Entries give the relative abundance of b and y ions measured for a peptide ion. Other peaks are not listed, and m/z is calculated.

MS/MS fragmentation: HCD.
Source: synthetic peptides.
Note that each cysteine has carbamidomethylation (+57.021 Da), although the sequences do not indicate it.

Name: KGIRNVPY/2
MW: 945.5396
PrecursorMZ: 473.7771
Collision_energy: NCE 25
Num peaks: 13
182.08 5 y1
186.12 1 b2
279.13 100 y2
299.21 1 b3
334.71 13 b6²⁺
378.20 2 y3
383.24 36 b7²⁺
455.31 2 b4
569.35 4 b5
648.35 4 y5
668.42 83 b6
761.43 5 y6
818.45 51 y7

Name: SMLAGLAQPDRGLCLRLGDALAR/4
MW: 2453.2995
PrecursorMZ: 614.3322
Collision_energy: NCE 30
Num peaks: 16
175.12 3 y1
219.08 29 b2
332.16 12 b3
403.20 1 b4
430.28 6 y4
460.22 1 b5
490.95 4 y13³⁺
561.64 3 y15³⁺
602.33 2 y6
604.33 4 y16³⁺
628.01 16 y17³⁺
665.70 7 y18³⁺
684.71 77 y19³⁺
708.39 100 y20³⁺
735.92 2 y13²⁺
746.08 84 y21³⁺

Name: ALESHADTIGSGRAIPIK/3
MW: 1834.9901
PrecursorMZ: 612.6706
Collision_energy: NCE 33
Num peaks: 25
147.11 90 y1
185.13 38 b2
260.20 18 y2
314.17 9 b3
357.25 38 y3
498.24 5 b10²⁺
538.26 13 b5
556.84 7 y11²⁺
609.30 11 b6
614.36 13 y12²⁺
648.32 35 b13²⁺
649.88 23 y13²⁺
683.84 60 b14²⁺
718.40 27 y14²⁺
724.33 9 b7
740.38 100 b15²⁺
761.92 23 y15²⁺
788.91 21 b16²⁺
825.37 7 b8
826.44 19 y16²⁺
845.45 14 b17²⁺
898.55 31 y9
1112.68 6 y11
1227.71 8 y12
1298.74 4 y13

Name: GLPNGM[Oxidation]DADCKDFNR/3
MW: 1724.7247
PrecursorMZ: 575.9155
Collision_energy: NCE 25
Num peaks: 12
171.11 11 b2
175.12 2 y1
420.20 32 y6²⁺
436.23 4 y3
513.23 15 y8²⁺
551.26 9 y4
672.77 17 y11²⁺
679.35 2 y5
729.79 20 y12²⁺
778.32 100 y13²⁺
839.38 2 y6
954.41 2 y7

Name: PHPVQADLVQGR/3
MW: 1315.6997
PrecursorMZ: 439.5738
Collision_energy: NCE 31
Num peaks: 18
175.12 12 y1
230.14 8 y4²⁺
232.14 20 y2
235.12 44 b2
280.15 20 b5²⁺
315.67 7 b6²⁺
332.17 5 b3
360.20 100 y3
373.19 21 b7²⁺
431.24 34 b4
459.27 90 y4
559.30 22 b5
572.35 35 y5
630.34 10 b6
687.38 25 y6
745.36 42 b7
758.42 17 y7
858.45 20 b8

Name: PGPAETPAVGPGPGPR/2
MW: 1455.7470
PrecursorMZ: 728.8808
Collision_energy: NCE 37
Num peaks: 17
155.08 23 b2
175.12 11 y1
252.13 13 b3
323.17 14 b4
426.25 3 y4
452.21 10 b5
452.75 4 y10²⁺
553.26 3 b6
580.32 9 y6
637.34 26 y7
736.41 8 y8
807.45 11 y9
904.50 100 y10
1005.55 24 y11
1134.59 17 y12
1205.63 11 y13
1359.70 6 y15